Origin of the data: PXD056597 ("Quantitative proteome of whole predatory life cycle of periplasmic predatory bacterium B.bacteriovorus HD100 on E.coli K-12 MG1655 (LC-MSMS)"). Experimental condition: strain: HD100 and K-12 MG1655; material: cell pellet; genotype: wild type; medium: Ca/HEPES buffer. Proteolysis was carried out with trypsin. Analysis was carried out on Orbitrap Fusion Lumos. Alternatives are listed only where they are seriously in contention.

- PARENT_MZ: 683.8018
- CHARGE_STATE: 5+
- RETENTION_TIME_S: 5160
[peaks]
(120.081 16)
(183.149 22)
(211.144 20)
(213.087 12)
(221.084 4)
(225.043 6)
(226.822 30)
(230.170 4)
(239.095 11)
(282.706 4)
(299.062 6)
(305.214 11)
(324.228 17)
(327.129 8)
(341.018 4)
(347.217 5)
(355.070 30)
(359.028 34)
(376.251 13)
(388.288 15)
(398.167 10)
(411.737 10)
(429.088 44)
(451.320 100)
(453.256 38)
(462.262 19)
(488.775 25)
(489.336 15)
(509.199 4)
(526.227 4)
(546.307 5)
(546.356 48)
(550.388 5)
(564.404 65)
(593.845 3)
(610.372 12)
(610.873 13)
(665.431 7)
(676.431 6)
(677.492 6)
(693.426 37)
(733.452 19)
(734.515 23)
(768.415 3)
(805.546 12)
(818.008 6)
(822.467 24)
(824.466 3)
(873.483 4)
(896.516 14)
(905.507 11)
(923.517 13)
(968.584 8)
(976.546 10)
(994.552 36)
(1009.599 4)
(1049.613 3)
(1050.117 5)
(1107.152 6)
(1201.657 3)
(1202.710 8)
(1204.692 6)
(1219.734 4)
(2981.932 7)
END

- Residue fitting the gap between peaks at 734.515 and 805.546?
  That is a gap of 71.031, so it matches alanine (A) (residue mass 71.037).

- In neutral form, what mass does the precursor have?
  3413.973 Da; that is (m/z − 1.00728) times 5.

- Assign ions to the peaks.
  - y1 +K[TMTpro], 451.320
- y2 +I, 564.404
- y2++, 282.706
- y3 +L, 677.492
- y4 +G, 734.515
- y5 +A, 805.546
- y9, 1202.710
- y10++ +K[TMTpro], 818.008
- y15++, 1049.613
- b1 +[TMTpro]-A, 376.251
- b2 +L, 489.336
- b3 +G, 546.356
- b4 +F, 693.426
- b5 +E, 822.467
- b6 +T, 923.517
- b7 +A, 994.552
- b9 +PI, 1204.692
- b16++, 1107.152
- b6-H2O, 905.507
- b7-H2O, 976.546
- a4, 665.431
- PI-CO internal, 183.149
- PI internal, 211.144
- PD internal, 213.087
- PIL internal, 324.228
- PDN internal, 327.129
- PDNA internal, 398.167
- PDNAAG internal, 526.227
- GSVK[TMTpro] internal, 676.431
- F immonium, 120.081
- cleaved tag, 305.214
- y15++ iso1, 1050.117

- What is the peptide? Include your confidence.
  [TMTpro]-ALGFETAPILYGGSVK[TMTpro]PDNAAGLIK[TMTpro] (0.99)

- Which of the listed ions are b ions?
  b1, b2, b3, b4, b5, b6, b7, b9 and b16.

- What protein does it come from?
  Triosephosphate isomerase (tpiA, Q6MP18), residues 192 to 216.